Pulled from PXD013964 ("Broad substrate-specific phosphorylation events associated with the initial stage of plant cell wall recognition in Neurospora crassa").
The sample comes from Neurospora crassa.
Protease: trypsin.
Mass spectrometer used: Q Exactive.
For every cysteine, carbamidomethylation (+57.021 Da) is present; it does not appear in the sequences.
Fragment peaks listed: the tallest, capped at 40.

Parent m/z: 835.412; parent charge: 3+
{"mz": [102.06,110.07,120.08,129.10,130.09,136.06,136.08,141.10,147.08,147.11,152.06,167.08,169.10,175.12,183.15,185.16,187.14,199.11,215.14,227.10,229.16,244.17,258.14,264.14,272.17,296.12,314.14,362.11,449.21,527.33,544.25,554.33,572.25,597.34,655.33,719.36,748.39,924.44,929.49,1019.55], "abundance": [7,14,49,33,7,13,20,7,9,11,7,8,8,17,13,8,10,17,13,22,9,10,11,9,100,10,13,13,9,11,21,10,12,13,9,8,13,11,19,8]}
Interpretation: ITLEAPPSPIPES[+79.9663]YPLSELDQK
Reliability: very low, 25%
Lower-ranked matches: ITLEAPPS[+79.9663]PIPESYPLSELDQK (very low, 20%); ITLEAPPSPIPESY[+79.9663]PLSELDQK (very low, 15%); other (low, 40%)
Precursor neutral mass: 2503.214 Da
Ions assigned (first sequence): y1 +K 147.11, y6 719.36, y8 +PL 929.49, b2 +IT 215.14, y1-H2O 129.10, y1-NH3 130.09, y2-NH3 258.14, a2 187.14, imm E 102.06, imm Y 136.08